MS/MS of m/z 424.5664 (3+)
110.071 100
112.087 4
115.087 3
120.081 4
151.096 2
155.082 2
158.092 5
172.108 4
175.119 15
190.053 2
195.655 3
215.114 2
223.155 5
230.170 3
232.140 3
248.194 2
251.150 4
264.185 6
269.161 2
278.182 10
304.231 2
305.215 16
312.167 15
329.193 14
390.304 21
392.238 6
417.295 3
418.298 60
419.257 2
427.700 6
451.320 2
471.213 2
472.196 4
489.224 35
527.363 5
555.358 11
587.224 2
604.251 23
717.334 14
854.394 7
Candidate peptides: {"[TMTpro]-IHLDC[Carbamidomethyl]PGR": 0.99}
PTMs: a TMTpro tag on the N-terminus and carbamidomethylation on C5; Elemental formula: C48[13C]7H91N15[15N]2O15S; Monoisotopic mass: 1270.6777 Da; Precursor mass error: -0.2 ppm; Cleavages seen: 7 of 7; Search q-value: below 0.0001; Protein's organism: Homo sapiens
Fragment annotation:
y1 +R 175.119
y2 +G 232.140
y3 +P 329.193
y4 +C[Carbamidomethyl] 489.224
y5 +D 604.251
y6 +L 717.334
y7 +H 854.394
y7(2+) 427.700
b1 +[TMTpro]-I 418.298
b2 +H 555.358
b2(2+) 278.182
b4(2+) +LD 392.238
y1-17 158.092
y2-17 215.114
y3-17 312.167
y4-18 471.213
y4-17 472.196
y5-17 587.224
a1 390.304
a2 527.363
PG internal 155.082
HL-28 internal 223.155
HL internal 251.150
imm. H 110.071
imm. R-17 112.087
tag ion 305.215

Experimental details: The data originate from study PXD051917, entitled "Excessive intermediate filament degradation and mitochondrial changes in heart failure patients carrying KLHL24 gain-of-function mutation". Sample organism: Homo sapiens. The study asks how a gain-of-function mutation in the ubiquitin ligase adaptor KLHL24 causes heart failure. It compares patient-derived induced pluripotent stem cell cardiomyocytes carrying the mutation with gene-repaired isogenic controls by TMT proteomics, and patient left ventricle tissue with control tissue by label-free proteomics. Protein cleavage by trypsin. Acquisition details: instrument Orbitrap Exploris 480, fragmentation HCD.